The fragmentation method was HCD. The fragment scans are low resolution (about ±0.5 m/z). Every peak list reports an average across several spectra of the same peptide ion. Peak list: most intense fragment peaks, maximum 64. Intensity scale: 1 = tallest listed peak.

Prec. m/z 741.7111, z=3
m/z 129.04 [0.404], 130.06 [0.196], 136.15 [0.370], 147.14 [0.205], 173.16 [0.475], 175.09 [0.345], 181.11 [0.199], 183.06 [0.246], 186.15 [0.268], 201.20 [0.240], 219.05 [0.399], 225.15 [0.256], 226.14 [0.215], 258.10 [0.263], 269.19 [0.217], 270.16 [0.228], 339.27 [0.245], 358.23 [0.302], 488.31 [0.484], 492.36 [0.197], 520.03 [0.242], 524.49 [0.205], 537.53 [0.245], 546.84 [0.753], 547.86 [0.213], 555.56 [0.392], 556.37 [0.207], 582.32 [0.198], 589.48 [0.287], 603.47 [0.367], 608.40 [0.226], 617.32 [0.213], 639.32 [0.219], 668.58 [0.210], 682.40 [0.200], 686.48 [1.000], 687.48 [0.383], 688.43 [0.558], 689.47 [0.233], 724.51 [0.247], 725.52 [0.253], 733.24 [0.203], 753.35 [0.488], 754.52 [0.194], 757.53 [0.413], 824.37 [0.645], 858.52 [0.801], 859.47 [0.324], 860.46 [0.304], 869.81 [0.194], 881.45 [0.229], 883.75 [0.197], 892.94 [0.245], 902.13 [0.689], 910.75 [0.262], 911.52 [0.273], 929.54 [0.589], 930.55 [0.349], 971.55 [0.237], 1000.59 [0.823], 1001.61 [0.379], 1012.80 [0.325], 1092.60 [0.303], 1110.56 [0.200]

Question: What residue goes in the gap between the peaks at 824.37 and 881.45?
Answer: Delta = 57.08; match: glycine (G) (residue mass 57.02).

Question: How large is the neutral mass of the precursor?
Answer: Subtract 1.00728 from the m/z and multiply the result by 3: 2222.111 Da.

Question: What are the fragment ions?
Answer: 147.14 (y1); 488.31 (y4); 589.48 (y5); 686.48 (y6); 757.53 (y7); 858.52 (y8); 929.54 (y9); 1000.59 (y10); 971.55 (y21(2+)); 225.15 (b2); 682.40 (b8); 753.35 (b9); 824.37 (b10); 881.45 (b11); 1110.56 (b13); 129.04 (y1-H2O); 339.27 (y3-H2O); 911.52 (y9-H2O); 603.47 (b14-H2O(2+)); 687.48 (y6 M+1); 754.52 (b9 M+1); 859.47 (y8 M+1); 930.55 (y9 M+1); 1001.61 (y10 M+1)

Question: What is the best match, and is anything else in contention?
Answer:
* SHGQGSAGAAGQTLAATAPTMPLK (prob. 99%)

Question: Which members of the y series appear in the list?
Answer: y1, y4, y5, y6, y7, y8, y9, y10 and y21.